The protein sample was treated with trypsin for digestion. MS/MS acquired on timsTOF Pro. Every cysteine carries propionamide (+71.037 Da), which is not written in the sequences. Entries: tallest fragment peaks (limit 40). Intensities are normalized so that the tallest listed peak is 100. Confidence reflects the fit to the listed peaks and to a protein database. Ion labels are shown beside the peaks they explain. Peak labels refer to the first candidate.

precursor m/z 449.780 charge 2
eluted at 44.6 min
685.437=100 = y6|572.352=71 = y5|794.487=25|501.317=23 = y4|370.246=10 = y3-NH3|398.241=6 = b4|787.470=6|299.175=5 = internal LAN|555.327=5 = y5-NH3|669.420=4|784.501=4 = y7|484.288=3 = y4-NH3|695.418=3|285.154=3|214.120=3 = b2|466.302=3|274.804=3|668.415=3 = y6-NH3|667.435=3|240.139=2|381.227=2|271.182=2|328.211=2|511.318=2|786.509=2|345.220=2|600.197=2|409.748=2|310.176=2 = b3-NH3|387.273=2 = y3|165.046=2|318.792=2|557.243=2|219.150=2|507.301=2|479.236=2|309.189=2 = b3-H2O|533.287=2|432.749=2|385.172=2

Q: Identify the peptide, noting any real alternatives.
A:
* NVLANVIR (very high)

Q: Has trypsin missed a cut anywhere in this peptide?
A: None were missed.

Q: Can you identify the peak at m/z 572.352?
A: That's y5 at m/z 572.352, in other words the last 5 residues (ANVIR), charge 1+.

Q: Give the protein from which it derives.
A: 2-oxoglutarate dehydrogenase-like, mitochondrial (OGDHL, Q9ULD0), residues 303 to 310 (other genes whose proteins hold it: 1).